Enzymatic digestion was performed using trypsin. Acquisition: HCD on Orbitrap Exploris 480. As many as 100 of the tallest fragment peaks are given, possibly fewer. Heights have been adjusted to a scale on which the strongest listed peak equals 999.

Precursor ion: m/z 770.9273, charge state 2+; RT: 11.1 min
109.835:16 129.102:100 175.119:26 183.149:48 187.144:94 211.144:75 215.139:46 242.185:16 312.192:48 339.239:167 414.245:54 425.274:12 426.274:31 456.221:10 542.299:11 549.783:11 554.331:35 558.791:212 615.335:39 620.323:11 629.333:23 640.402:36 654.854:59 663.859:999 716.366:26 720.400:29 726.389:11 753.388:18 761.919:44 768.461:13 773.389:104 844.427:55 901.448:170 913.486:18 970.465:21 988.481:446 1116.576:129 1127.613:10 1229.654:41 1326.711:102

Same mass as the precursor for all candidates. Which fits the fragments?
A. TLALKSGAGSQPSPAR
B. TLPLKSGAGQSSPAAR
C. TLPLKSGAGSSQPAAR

Answer: C
Matching b and y ions: 5 for A, 20 for B and 22 for C.

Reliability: 99%
Assigned peaks: 175.119 y(1), 183.149 int(LP-CO), 187.144 a(2), 211.144 int(LP), 215.139 b(2), 242.185 int(LK), 312.192 b(3), 339.239 int(PLK), 414.245 y(4), 425.274 b(4), 426.274 int(PLKS), 542.299 y(5), 549.783 y(12)-H2O²⁺, 554.331 int(PLKSGA), 558.791 y(12)²⁺, 615.335 y(13)²⁺, 629.333 y(6), 640.402 b(6), 654.854 y(14)-H2O²⁺, 663.859 y(14)²⁺, 716.366 y(7), 720.400 y(15)²⁺, 761.919 prec-H2O²⁺, 768.461 b(8), 773.389 y(8), 844.427 y(9), 901.448 y(10), 970.465 y(11)-H2O, 988.481 y(11), 1116.576 y(12), 1127.613 b(12), 1229.654 y(13), 1326.711 y(14)